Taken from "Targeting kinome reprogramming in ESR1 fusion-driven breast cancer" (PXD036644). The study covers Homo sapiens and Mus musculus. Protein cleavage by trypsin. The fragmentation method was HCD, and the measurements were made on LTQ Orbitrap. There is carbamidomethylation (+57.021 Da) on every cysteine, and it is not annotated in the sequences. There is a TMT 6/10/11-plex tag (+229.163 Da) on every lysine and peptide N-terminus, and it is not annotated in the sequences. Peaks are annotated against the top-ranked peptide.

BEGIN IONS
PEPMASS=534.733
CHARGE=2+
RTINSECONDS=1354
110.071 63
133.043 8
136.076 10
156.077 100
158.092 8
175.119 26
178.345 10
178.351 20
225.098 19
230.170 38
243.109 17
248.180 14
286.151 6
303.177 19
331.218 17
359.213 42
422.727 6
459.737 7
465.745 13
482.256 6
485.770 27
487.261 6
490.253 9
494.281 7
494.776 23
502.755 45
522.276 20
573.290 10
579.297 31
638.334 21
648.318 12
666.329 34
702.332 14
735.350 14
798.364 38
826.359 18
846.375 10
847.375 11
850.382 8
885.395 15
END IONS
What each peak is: [(156.077, "y1 +H"), (243.109, "y2 +S"), (359.213, "b1 +E"), (522.276, "b2 +Y"), (579.297, "b3 +G"), (666.329, "b4 +S"), (826.359, "b5 +C"), (225.098, "y2-H2O"), (648.318, "b4-H2O"), (331.218, "a1"), (494.281, "a2"), (638.334, "a4"), (798.364, "a5"), (110.071, "imm(H)"), (133.043, "imm(C(cam))"), (136.076, "imm(Y)"), (230.170, "whole tag")]
Proposed sequence: EYGSCSH (99%)
Elemental formula: C41[13C]4H66N11[15N]O16S
Bond coverage: 6 of 6
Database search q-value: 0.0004
Protein: Plectin (PLEC, Q15149)
Residues: 1094-1100
Protein's organism: Homo sapiens
Termini: one end was not made by the enzyme
Residues the ladder does not order: none